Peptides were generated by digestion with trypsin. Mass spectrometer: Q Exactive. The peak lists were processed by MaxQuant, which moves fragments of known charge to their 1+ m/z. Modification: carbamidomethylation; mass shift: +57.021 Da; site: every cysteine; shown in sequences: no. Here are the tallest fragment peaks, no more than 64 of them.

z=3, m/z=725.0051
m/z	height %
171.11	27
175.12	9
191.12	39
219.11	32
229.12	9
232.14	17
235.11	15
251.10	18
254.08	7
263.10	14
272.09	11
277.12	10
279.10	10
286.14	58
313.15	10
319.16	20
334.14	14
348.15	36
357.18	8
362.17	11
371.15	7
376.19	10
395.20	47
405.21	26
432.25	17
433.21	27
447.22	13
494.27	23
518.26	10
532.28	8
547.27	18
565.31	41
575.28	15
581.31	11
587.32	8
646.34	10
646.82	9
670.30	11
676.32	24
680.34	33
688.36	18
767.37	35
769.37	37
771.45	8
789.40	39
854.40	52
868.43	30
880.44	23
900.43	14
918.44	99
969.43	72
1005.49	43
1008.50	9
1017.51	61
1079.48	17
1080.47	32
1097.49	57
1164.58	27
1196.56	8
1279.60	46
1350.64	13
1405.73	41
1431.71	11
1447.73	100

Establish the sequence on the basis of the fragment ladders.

The precursor at m/z 725.0051, charge 3+, has a neutral mass of 2171.993 Da.

Here is the y series, read from the C-terminus and starting from water plus a proton (19.018):
y1 175.12: +156.10 = R
y2 232.14: +57.02 = G
y3 395.20: +163.06 = Y
y4 494.27: +99.07 = V
y5 565.31: +71.04 = A
y6 680.34: +115.03 = D
y7 767.37: +87.03 = S
y8 854.40: +87.03 = S
y9 969.43: +115.03 = D
y10 1097.49: +128.06 = Q
y11 1196.56: +99.07 = V
The last y ion falls 976.44 short of MH+, which corresponds to a gap, left open

b series, read from the N-terminus, beginning at a proton (1.007):
b2 219.11: +218.10 = maybe A + F; order not shown
b3 348.15: +129.04 = E
b4 447.22: +99.07 = V
b5 518.26: +71.04 = A
b6 575.28: +57.02 = G
b7 688.36: +113.08 = L/I

b 688.36 plus y 1196.56 differs from the neutral mass plus two protons by 289.09 = maybe C(+57.02) + E; order not shown

Result: [218.10]EVAGL[289.09]VQDSSDAVYGR, incomplete where a mass is shown. I and L are not distinguished.

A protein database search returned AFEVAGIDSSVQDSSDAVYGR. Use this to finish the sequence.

218.10: AF, 218.106 by calculation
289.09: DSS, 289.091 by calculation
Whole peptide: calculated 2171.997 Da, measured 2171.993.

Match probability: 99%
Fragment ions: 969.43 y9 | 286.14 int GID | 1097.49 y10 | 854.40 y8 | 395.20 y3 | 565.31 y5 | 191.12 a2 | 348.15 b3 | 767.37 y7 | 680.34 y6 | 1080.47 y10-NH3 | 219.11 b2 | 494.27 y4 | 688.36 b7 | 1079.48 y10-H2O | 232.14 y2 | 575.28 b6 | 447.22 b4 | 518.26 b5 | 376.19 int FEV | 175.12 y1 | 1196.56 y11 | 357.18 int EVAG